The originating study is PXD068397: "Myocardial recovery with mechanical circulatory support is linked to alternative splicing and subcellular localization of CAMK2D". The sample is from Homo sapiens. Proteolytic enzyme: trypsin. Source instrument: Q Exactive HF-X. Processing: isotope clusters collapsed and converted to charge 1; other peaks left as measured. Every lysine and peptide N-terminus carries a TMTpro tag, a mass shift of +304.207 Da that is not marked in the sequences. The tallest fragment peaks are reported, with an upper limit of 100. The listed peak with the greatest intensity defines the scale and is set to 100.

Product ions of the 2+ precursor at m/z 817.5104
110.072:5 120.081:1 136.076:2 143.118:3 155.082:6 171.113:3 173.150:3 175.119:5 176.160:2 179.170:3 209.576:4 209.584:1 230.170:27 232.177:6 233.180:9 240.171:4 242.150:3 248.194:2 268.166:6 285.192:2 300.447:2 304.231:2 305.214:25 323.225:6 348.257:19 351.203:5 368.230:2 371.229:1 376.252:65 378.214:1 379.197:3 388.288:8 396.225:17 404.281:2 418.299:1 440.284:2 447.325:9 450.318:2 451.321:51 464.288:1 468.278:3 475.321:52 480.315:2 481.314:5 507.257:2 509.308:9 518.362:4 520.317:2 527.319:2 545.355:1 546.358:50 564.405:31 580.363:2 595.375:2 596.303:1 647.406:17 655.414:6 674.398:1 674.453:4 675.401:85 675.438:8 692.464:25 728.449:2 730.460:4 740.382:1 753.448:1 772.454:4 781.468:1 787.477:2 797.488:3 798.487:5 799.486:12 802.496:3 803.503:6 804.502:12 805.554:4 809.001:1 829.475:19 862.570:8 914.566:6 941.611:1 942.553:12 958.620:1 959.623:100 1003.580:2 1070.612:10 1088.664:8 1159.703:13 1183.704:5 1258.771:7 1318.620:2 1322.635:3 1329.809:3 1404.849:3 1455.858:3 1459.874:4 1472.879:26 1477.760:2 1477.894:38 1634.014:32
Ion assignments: 451.321 = y1 | 564.405 = y2 | 692.464 = y3 | 805.554 = y4 | 862.570 = y5 | 959.623 = y6 | 480.315 = y6++ | 1088.664 = y7 | 1159.703 = y8 | 1258.771 = y9 | 376.252 = b1 | 475.321 = b2 | 546.358 = b3 | 675.401 = b4 | 772.454 = b5 | 829.475 = b6 | 942.553 = b7 | 1070.612 = b8 | 1183.704 = b9 | 674.453 = y3-H2O | 675.438 = y3-NH3 | 348.257 = a1 | 447.325 = a2 | 518.362 = a3 | 647.406 = a4 | 914.566 = a7 | 809.001 = precursor-NH3++ | 1634.014 = precursor | 143.118 = int(VA-CO) | 155.082 = int(PG) | 171.113 = int(VA) | 242.150 = int(IQ) | 268.166 = int(PGI) | 396.225 = int(PGIQ) | 509.308 = int(PGIQL) | 305.214 = cleaved tag
Call: AVAEPGIQLK
Assignment confidence: 0.99
PTMs: only the fixed ones
Monoisotopic mass: 1633.0060 Da
Bonds covered: 9 of 9
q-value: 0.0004
Residues the ladder does not order: none